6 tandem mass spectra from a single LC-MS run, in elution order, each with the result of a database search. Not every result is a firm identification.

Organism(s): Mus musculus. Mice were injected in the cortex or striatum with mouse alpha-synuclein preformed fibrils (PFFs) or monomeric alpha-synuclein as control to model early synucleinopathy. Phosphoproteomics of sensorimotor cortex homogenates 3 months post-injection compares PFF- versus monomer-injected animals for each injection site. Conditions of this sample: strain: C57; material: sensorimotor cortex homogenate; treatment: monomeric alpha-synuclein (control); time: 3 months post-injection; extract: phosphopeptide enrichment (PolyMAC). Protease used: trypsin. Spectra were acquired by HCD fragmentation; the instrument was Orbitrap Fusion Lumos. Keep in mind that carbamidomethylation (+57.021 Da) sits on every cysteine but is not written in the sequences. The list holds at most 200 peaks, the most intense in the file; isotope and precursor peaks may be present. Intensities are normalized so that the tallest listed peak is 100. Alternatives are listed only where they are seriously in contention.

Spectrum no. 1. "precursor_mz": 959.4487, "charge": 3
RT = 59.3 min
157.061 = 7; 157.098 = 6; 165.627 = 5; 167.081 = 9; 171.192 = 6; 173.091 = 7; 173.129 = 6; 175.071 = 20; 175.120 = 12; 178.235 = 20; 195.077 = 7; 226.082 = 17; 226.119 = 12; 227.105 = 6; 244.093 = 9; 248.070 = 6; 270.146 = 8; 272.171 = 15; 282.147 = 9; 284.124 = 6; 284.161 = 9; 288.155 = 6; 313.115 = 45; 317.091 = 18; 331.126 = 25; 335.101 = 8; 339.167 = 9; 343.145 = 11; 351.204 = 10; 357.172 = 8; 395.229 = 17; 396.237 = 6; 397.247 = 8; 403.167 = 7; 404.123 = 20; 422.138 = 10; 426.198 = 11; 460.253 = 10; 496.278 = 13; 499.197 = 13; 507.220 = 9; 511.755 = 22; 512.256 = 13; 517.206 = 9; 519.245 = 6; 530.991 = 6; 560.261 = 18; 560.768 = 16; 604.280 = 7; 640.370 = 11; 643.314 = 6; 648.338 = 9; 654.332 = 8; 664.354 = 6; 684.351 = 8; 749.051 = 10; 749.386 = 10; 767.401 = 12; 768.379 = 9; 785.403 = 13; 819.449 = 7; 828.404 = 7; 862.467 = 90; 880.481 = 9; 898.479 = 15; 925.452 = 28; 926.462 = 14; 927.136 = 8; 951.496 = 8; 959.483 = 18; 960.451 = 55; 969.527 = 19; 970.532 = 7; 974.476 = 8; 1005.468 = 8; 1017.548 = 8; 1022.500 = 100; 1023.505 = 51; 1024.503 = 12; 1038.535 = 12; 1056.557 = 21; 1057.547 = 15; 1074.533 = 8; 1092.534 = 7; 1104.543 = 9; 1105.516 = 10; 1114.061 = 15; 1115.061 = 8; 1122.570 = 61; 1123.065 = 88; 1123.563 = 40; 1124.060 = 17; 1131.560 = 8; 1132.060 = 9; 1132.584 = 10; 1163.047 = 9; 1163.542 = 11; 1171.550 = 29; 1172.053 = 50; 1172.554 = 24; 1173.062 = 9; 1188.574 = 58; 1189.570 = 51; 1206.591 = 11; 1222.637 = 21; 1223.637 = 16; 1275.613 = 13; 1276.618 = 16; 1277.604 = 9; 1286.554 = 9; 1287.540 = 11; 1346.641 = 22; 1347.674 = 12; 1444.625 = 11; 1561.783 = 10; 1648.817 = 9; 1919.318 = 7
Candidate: SSCSLPPSLTTSTLASPS[+79.9663]PPSSGHSTPR (probable)
Calculated mass: 2875.3059 Da; Cleavages seen: 13 of 27; Protein: Liprin-alpha-3 (Ppfia3, P60469); Protein's organism: Mus musculus
Labelled peaks:
157.061	b(2)-H2O
175.071	b(2)
175.120	y(1)
272.171	y(2)
282.147	PPS internal
317.091	b(3)-H2O
335.101	b(3)
395.229	SLPP internal
404.123	b(4)-H2O
422.138	b(4)
426.198	PPSSG internal
460.253	y(4)
496.278	PPSLT internal
511.755	y(10)++
512.256	y(10)++ 13C
517.206	b(5)-H2O
654.332	y(6)
828.404	y(8)
925.452	y(9)
926.462	y(9) 13C
1005.468	y(10)-NH3
1022.500	y(10)
1023.505	y(10) 13C
1024.503	y(10) 13C2
1122.570	y(23)-H3PO4++
1123.065	y(23)-H3PO4++ 13C
1123.563	y(23)-H3PO4++ 13C2
1124.060	y(23)-H3PO4++ 13C3
1163.047	y(23)-NH3++
1163.542	y(23)-NH3++ 13C
1171.550	y(23)++
1172.053	y(23)++ 13C
1172.554	y(23)++ 13C2
1173.062	y(23)++ 13C3
1188.574	y(12)-H3PO4
1189.570	y(12)-H3PO4 13C
1222.637	y(25)-H3PO4++
1275.613	y(13)-H3PO4
1276.618	y(13)-H3PO4 13C
1286.554	y(12)
1346.641	y(14)-H3PO4
1444.625	y(14)

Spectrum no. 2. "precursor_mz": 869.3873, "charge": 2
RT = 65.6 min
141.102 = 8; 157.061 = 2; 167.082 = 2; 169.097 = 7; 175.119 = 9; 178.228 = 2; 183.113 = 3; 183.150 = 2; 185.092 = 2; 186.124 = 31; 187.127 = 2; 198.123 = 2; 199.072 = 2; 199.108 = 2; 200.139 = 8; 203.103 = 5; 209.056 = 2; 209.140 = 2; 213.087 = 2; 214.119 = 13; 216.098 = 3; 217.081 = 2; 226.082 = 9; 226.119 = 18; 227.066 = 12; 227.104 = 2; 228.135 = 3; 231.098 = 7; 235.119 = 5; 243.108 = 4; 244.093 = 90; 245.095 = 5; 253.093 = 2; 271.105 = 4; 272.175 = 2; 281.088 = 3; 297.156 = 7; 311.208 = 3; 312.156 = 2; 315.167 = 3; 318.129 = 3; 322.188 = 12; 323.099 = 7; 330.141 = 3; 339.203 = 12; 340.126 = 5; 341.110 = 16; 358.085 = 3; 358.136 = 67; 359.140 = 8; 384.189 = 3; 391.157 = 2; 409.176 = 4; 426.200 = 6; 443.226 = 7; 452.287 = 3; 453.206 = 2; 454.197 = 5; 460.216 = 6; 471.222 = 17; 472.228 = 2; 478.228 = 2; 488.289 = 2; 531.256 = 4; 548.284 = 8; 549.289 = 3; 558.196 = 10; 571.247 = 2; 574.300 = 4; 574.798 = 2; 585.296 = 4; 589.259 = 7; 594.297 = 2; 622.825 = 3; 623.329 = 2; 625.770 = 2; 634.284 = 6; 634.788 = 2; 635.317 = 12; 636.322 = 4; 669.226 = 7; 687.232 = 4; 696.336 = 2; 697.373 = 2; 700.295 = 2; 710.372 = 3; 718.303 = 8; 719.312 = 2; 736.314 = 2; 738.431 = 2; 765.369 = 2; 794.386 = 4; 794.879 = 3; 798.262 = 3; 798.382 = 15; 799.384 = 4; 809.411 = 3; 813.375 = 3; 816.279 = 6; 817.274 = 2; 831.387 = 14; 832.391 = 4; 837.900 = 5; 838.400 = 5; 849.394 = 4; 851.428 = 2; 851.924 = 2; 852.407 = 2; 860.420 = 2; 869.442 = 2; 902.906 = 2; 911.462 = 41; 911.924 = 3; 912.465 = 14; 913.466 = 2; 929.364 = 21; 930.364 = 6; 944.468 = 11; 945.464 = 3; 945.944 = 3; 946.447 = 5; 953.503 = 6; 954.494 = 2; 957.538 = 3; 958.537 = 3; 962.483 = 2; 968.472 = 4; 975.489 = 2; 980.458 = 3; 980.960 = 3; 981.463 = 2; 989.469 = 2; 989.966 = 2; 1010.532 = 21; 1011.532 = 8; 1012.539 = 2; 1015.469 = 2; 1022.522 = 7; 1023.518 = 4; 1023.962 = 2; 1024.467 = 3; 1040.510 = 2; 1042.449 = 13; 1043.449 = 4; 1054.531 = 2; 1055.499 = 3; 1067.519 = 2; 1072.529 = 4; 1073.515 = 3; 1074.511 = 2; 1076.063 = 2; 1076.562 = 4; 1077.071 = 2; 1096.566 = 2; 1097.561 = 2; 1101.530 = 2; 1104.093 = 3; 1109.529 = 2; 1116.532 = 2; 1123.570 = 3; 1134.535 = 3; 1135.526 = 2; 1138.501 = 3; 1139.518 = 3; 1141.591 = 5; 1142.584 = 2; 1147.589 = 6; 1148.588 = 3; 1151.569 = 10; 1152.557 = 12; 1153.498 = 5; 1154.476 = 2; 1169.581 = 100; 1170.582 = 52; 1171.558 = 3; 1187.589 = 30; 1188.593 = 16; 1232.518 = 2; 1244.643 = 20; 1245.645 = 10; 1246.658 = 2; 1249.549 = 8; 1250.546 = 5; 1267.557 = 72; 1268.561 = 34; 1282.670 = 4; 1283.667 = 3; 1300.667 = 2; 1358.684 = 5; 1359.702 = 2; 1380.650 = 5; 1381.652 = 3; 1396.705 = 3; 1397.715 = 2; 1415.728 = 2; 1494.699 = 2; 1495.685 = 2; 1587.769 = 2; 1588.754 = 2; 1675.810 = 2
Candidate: DQNLPQILEESRS[+79.9663]E (likely); DQNLPQILEES[+79.9663]RSE (unlikely)
The site of the modification is ambiguous.
Protein: Contactin-associated protein 1 (Cntnap1, O54991); Protein's organism: Mus musculus
Labelled peaks under the best match:
198.123	PQ-CO internal
200.139	NL-CO internal
216.098	a(2)
217.081	y(2)-H3PO4
226.082	b(2)-H2O
226.119	PQ internal
227.066	b(2)-NH3
228.135	NL internal
243.108	QN internal
244.093	b(2)
245.095	b(2) 13C
330.141	a(3)
339.203	LPQ internal
340.126	b(3)-H2O
341.110	b(3)-NH3
358.136	b(3)
359.140	b(3) 13C
443.226	a(4)
452.287	LPQI internal
453.206	b(4)-H2O
454.197	b(4)-NH3
460.216	y(4)-H3PO4
471.222	b(4)
472.228	b(4) 13C
558.196	y(4)
585.296	y(10)-H3PO4++
589.259	y(5)-H3PO4
625.770	y(10)-NH3++
634.284	y(10)++
634.788	y(10)++ 13C
669.226	y(5)-H2O
687.232	y(5)
696.336	b(6)
710.372	PQILEE internal
718.303	y(6)-H3PO4
719.312	y(6)-H3PO4 13C
798.262	y(6)-H2O
809.411	b(7)
816.279	y(6)
831.387	y(7)-H3PO4
832.391	y(7)-H3PO4 13C
929.364	y(7)
930.364	y(7) 13C
944.468	y(8)-H3PO4
945.464	y(8)-H3PO4 13C
1042.449	y(8)
1043.449	y(8) 13C
1072.529	y(9)-H3PO4
1169.581	y(10)-H3PO4
1170.582	y(10)-H3PO4 13C
1249.549	y(10)-H2O
1250.546	y(10)-H2O 13C
1267.557	y(10)
1268.561	y(10) 13C
1282.670	y(11)-H3PO4
1283.667	y(11)-H3PO4 13C
1380.650	y(11)
1381.652	y(11) 13C
1396.705	y(12)-H3PO4
1397.715	y(12)-H3PO4 13C
1494.699	y(12)

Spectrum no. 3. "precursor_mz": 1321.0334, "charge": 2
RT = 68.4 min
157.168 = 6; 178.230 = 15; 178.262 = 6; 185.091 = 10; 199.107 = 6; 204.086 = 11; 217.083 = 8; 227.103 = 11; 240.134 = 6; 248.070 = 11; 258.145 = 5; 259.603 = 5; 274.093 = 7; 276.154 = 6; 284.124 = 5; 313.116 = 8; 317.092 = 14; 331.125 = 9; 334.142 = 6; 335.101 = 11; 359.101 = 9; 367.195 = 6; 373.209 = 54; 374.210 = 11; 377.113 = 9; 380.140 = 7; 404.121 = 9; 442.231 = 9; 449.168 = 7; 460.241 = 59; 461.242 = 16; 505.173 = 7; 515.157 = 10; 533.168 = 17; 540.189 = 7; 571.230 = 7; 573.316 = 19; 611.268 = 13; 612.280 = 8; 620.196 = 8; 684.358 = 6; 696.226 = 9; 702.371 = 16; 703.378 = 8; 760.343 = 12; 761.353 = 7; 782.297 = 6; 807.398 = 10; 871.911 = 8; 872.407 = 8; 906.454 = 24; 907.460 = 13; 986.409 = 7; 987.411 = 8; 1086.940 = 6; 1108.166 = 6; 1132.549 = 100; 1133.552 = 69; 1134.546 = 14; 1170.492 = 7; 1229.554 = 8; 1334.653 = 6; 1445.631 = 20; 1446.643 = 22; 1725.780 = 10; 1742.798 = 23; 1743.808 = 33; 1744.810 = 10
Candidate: SSCSEYSPSIES[+79.9663]DPEGFEISPEK (probable)
Calculated mass: 2640.0462 Da; Cleavages seen: 8 of 22; Protein: Protein piccolo (Pclo, Q9QYX7); Protein's organism: Mus musculus
Labelled peaks:
185.091	SP internal
199.107	PE-CO internal
217.083	SE internal
227.103	PE internal
248.070	SC internal
258.145	y(2)-H2O
276.154	y(2)
284.124	PEG internal
317.092	b(3)-H2O
335.101	b(3)
359.101	CSE-H2O internal
373.209	y(3)
374.210	y(3) 13C
377.113	CSE internal
404.121	b(4)-H2O
442.231	y(4)-H2O
460.241	y(4)
461.242	y(4) 13C
533.168	b(5)-H2O
573.316	y(5)
684.358	y(6)-H2O
696.226	b(6)-H2O
702.371	y(6)
703.378	y(6) 13C
871.911	y(16)-H3PO4++
872.407	y(16)-H3PO4++ 13C
906.454	y(8)
907.460	y(8) 13C
1132.549	y(10)
1133.552	y(10) 13C
1134.546	y(10) 13C2
1229.554	y(11)-H2O
1445.631	y(13)-H3PO4
1446.643	y(13)-H3PO4 13C
1742.798	y(16)-H3PO4
1743.808	y(16)-H3PO4 13C
1744.810	y(16)-H3PO4 13C2

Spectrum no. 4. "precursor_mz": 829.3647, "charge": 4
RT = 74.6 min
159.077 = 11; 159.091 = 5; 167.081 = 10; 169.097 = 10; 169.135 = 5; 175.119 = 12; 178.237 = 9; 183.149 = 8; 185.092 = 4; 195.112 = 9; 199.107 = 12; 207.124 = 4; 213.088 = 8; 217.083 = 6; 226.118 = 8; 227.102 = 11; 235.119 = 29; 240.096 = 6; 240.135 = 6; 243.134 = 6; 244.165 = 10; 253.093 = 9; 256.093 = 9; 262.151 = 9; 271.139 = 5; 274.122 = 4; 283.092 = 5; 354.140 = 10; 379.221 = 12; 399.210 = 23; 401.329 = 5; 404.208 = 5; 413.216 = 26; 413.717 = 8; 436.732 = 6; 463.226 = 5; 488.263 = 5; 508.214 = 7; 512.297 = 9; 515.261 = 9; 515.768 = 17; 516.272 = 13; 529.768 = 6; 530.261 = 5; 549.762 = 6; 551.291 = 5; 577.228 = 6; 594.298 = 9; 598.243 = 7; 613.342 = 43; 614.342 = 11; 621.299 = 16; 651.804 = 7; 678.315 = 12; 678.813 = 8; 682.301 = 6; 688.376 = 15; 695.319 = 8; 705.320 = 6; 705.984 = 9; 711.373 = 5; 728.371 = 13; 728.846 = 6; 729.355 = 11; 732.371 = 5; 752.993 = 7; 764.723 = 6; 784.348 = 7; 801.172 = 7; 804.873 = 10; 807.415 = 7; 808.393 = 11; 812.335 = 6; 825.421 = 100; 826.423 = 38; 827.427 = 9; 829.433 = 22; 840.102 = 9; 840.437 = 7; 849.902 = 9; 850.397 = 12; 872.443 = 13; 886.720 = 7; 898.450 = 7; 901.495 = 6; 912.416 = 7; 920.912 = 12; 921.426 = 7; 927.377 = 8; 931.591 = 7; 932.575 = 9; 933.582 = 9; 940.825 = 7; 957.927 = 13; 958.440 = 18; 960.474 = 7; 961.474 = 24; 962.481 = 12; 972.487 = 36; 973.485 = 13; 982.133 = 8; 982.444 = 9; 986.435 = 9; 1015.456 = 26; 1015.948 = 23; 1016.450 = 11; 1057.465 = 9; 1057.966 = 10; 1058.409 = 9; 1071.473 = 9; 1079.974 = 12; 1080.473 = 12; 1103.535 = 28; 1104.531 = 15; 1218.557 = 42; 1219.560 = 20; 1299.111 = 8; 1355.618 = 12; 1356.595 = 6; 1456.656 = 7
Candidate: ASDPHLGTLS[+79.9663]PEDSELETHDMFPDTIHSR (probable); ASDPHLGT[+79.9663]LSPEDSELETHDMFPDTIHSR (unlikely)
The site of the modification is ambiguous.
Calculated mass: 3313.4235 Da; Cleavages seen: 20 of 28; Protein: Mitogen-activated protein kinase kinase kinase kinase 2 (Map4k2, Q61161); Protein's organism: Mus musculus
Labelled peaks under the best match:
159.077	b(2)
175.119	y(1)
185.092	DP-CO internal
199.107	PE-CO internal
207.124	PH-CO internal
213.088	DP internal
217.083	SE internal
227.102	PE internal
235.119	PH internal
243.134	EL internal
253.093	HD internal
256.093	b(3)-H2O
262.151	y(2)
354.140	THD internal
399.210	y(3)
404.208	y(7)-H2O++
413.216	y(7)++
413.717	y(7)++ 13C
508.214	b(5)
512.297	y(4)
529.768	b(11)-H3PO4++
594.298	b(12)-H3PO4++
613.342	y(5)
614.342	y(5) 13C
621.299	b(6)
651.804	b(13)-H3PO4++
678.315	b(7)
695.319	b(14)-H3PO4++
728.371	y(6)
728.846	y(12)++
784.348	y(13)-H2O++
804.873	precursor-H3PO4++++
807.415	y(7)-H2O
808.393	y(7)-NH3
825.421	y(7)
826.423	y(7) 13C
827.427	y(7) 13C2
849.902	y(14)++
850.397	y(14)++ 13C
957.927	y(16)++
961.474	b(10)-H3PO4
962.481	b(10)-H3PO4 13C
972.487	y(8)
973.485	y(8) 13C
1015.456	y(17)++
1057.465	b(20)-H3PO4++
1057.966	b(20)-H3PO4++ 13C
1071.473	y(18)-NH3++
1079.974	y(18)++
1080.473	y(18)++ 13C
1103.535	y(9)
1104.531	y(9) 13C
1218.557	y(10)
1219.560	y(10) 13C
1355.618	y(11)
1456.656	y(12)

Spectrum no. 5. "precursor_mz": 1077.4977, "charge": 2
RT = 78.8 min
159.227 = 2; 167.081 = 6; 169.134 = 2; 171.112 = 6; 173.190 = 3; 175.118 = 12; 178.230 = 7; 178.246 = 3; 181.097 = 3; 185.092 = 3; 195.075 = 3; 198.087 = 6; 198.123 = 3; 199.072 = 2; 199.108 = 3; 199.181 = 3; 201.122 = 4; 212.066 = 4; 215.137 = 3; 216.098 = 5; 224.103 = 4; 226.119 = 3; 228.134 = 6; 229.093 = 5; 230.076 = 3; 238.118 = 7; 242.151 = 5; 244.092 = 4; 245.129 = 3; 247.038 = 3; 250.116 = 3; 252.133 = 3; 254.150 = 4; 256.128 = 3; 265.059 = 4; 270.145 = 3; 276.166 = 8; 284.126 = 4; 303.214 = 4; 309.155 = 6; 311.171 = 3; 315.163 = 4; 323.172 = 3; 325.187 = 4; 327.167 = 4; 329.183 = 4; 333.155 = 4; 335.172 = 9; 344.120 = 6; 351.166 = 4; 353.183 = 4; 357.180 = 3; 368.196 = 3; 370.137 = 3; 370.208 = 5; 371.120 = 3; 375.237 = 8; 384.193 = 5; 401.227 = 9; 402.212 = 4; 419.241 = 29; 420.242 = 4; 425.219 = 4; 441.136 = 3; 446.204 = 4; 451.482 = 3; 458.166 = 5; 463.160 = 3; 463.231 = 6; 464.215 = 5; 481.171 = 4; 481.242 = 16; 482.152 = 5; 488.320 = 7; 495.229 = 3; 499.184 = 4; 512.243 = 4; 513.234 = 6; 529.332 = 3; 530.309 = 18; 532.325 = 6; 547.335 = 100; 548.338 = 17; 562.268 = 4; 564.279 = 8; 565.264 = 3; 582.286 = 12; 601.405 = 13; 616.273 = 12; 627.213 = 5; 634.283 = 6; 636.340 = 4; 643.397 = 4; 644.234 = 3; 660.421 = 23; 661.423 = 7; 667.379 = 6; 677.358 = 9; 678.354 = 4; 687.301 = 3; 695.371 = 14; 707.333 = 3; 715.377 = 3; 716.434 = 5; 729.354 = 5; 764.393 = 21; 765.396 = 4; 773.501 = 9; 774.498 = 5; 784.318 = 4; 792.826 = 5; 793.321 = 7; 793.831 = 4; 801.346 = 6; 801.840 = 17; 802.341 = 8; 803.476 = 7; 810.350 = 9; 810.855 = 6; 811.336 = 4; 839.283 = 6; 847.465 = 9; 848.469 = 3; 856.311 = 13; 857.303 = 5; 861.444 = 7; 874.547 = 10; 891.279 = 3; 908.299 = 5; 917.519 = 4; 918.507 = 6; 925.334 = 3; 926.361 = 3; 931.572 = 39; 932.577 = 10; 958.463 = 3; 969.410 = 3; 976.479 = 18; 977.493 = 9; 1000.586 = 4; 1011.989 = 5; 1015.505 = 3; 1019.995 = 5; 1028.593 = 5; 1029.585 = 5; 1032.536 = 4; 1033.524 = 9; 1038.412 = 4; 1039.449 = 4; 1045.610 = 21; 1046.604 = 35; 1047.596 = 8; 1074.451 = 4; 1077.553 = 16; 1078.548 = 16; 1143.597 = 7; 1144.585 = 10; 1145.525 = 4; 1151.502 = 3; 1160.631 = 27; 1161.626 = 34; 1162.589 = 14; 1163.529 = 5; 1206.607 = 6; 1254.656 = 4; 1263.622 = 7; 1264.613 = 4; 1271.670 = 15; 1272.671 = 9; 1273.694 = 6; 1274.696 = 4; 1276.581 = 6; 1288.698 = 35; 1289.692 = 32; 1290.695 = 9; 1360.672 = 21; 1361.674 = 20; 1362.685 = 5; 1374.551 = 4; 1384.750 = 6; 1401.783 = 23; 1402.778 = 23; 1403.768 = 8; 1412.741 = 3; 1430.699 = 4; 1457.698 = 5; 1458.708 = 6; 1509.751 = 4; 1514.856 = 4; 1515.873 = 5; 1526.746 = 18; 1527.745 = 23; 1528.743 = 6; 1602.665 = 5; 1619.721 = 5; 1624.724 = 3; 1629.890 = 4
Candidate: QSLNSPS[+79.9663]PGETEMDLLVTR (likely); QSLNS[+79.9663]PSPGETEMDLLVTR (unlikely)
The site of the modification is ambiguous.
Labelled peaks under the best match:
175.118	y(1)
198.087	b(2)-H2O
199.072	b(2)-NH3
216.098	b(2)
276.166	y(2)
311.171	b(3)-H2O
329.183	b(3)
375.237	y(3)
425.219	b(4)-H2O
488.320	y(4)
512.243	b(5)-H2O
513.234	b(5)-NH3
601.405	y(5)
716.434	y(6)
847.465	y(7)
848.469	y(7) 13C
1206.607	y(10)
1263.622	y(11)
1360.672	y(12)
1361.674	y(12) 13C
1362.685	y(12) 13C2
1526.746	y(14)-H3PO4
1527.745	y(14)-H3PO4 13C
1528.743	y(14)-H3PO4 13C2
1624.724	y(14)

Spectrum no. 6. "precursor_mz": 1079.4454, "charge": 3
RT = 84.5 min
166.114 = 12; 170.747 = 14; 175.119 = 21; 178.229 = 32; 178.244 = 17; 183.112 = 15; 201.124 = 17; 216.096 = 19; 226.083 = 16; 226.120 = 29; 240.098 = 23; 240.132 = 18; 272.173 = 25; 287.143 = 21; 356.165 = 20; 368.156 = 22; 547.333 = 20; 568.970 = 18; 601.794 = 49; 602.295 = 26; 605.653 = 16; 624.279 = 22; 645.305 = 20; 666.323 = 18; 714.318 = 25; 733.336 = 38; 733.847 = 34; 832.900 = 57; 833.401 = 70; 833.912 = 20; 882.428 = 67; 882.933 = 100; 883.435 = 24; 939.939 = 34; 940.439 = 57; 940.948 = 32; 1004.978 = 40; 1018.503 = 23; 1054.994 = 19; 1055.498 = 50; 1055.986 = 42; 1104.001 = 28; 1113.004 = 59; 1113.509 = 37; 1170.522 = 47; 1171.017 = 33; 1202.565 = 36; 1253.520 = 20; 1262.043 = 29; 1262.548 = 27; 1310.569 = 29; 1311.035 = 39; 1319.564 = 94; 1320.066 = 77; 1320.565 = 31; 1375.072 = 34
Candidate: [+42.0106]-MLS[+79.9663]QDSNDDTEDVSLFDAEEETTNRPR (possible); [+42.0106]-MLSQDS[+79.9663]NDDTEDVSLFDAEEETTNRPR (unlikely)
The site of the modification is ambiguous.
Protein: Golgi apparatus membrane protein TVP23 homolog B (Tvp23b, Q9D8T4); Protein's organism: Mus musculus
Labelled peaks under the best match:
175.119	y(1)
272.173	y(2)
287.143	b(2)
356.165	b(3)-H3PO4
601.794	y(10)++
602.295	y(10)++ 13C
832.900	y(14)++
833.401	y(14)++ 13C
882.428	y(15)++
882.933	y(15)++ 13C
883.435	y(15)++ 13C2
939.939	y(16)++
940.439	y(16)++ 13C
940.948	y(16)++ 13C2
1054.994	y(18)++
1104.001	y(19)-NH3++
1202.565	y(10)
1262.043	y(22)-NH3++
1262.548	y(22)-NH3++ 13C
1319.564	y(23)-NH3++
1320.066	y(23)-NH3++ 13C
1320.565	y(23)-NH3++ 13C2